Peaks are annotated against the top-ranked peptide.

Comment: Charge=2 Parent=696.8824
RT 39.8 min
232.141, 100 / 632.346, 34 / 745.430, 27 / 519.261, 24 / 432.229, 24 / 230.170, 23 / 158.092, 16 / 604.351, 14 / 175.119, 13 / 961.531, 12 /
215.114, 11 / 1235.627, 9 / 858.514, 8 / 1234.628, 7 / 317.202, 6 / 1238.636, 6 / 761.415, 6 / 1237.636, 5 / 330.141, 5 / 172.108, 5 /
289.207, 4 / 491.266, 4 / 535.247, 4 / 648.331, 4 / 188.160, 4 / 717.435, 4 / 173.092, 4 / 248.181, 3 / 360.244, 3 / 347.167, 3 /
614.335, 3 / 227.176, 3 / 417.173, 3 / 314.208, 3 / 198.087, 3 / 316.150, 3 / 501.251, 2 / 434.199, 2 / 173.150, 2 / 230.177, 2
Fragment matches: y1 +R (175.12); y2 +G (232.14); y3 +D (347.17); y4 +S (434.20); y5 +T (535.25); y6 +L (648.33); y7 +L (761.42); y9 +SI (961.53); b1 +(+229.16)-S (317.20); b2 +D (432.23); b3 +S (519.26); b4 +I (632.35); b5 +L (745.43); b6 +L (858.51); y1-NH3 (158.09); y2-NH3 (215.11); y3-NH3 (330.14); y4-NH3 (417.17); b3-H2O (501.25); b4-H2O (614.34); a1 (289.21); a3 (491.27); a4 (604.35); a5 (717.44); int. IL (227.18); int. SIL (314.21); int. DSI (316.15); tag ion (230.17)
Peptide candidates:
  (+229.16)-SDSILLTSDGR [almost certain]
PTMs: a TMT 6/10/11-plex tag on the N-terminus | Formula: C55[13C]4H102N15[15N]O22 | Mass error: +3.1 ppm | Cleavages seen: 10 of 10 | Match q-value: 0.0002 | Species: Mus musculus | Precursor neutral mass: 1391.750 Da | Order not shown by the fragments: none

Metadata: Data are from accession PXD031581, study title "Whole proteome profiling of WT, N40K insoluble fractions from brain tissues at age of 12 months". organism=Mus musculus. Experimental condition: run type: fraction series; material: hippocampus; time: 12 months of age; extract: RIPA-insoluble fraction (8 M urea, 2% SDS); tmt mix: wild type and N40K transgenic; fraction: 36. Digestion of the proteins employed trypsin. Acquired on Q Exactive HF with HCD.